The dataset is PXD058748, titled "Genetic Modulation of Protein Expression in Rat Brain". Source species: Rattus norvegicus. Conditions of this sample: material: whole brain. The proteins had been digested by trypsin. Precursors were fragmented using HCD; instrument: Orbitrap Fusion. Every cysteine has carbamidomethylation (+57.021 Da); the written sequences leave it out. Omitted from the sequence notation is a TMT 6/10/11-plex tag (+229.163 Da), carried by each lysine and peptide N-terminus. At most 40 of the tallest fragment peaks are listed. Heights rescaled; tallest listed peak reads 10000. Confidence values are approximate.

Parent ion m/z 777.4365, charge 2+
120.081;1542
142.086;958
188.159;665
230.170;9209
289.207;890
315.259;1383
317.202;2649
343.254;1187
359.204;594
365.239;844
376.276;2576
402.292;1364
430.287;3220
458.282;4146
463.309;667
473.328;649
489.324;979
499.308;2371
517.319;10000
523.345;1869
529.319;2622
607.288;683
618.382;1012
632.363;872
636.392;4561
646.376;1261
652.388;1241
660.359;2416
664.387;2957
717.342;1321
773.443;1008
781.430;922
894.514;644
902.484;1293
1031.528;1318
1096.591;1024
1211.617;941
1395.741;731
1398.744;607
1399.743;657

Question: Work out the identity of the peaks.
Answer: 376.276 y1 +K, 523.345 y2 +F, 652.388 y3 +E, 781.430 y4 +E, 894.514 y5 +L, 1096.591 y7 +AM, 1211.617 y8 +D, 343.254 b1 +L, 458.282 b2 +D, 529.319 b3 +A, 660.359 b4 +M, 773.443 b5 +L, 902.484 b6 +E, 1031.528 b7 +E, 315.259 a1, 430.287 a2, 632.363 a4, 120.081 immonium F, 230.170 tag ion

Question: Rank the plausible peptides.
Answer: LDAMLEEFK - firm

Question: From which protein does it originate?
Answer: Metal transporter CNNM2 (Cnnm2, Q5U2P1), residues 531 to 539 (other genes whose proteins hold it: 2).

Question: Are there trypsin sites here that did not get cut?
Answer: The peptide contains none.

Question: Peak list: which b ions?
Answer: b1, b2, b3, b4, b5, b6 and b7.

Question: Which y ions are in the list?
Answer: y1, y2, y3, y4, y5, y7 and y8.